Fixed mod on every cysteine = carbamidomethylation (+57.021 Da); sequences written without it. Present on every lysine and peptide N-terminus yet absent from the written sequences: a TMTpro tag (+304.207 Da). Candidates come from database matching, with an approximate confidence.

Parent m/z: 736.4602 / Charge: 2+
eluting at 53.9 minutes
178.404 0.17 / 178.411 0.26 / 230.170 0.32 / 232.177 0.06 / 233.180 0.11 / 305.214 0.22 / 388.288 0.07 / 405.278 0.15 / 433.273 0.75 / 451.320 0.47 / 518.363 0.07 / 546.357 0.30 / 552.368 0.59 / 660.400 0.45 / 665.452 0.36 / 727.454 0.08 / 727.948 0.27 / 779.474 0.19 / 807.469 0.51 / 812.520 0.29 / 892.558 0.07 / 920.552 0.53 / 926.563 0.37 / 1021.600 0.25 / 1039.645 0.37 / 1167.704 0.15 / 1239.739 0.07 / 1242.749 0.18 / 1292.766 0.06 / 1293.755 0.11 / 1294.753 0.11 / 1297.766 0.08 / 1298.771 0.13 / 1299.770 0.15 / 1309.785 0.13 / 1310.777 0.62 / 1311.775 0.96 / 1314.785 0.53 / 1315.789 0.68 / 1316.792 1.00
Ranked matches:
1) QLNFLTK (near certain)
Modified residues: only the fixed ones; Formula: C56[13C]14H116N12[15N]4O17; Calculated monoisotopic mass: 1470.9055 Da; Mass error: +0.2 ppm; Measured neutral mass: 1470.906 Da; Residues the ladder does not order: none
Assigned peaks: 433.273 b1; 552.368 y2; 920.552 b5; 807.469 b4; 451.320 y1; 660.400 b3; 1039.645 y6; 926.563 y5; 665.452 y3; 546.357 b2; 812.520 y4; 727.948 parent-NH3++; 1021.600 b6; 305.214 intact tag; 779.474 a4; 405.278 a1; 727.454 parent-H2O++; 518.363 a2; 892.558 a5

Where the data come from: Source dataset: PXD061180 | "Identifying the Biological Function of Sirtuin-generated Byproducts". The sample under study is from Homo sapiens. Recorded for this sample: strain: HCT116; material: cell lysate; extract: soluble fraction after 48-58 °C heat gradient; multiplexed treatments: water control, O-acetyl-ADP-ribose, ADP-ribose, nicotinamide, NAD, AMP (1 mM each). Protease for the digest: trypsin. Fragmentation by HCD; spectra measured on Orbitrap Fusion Lumos.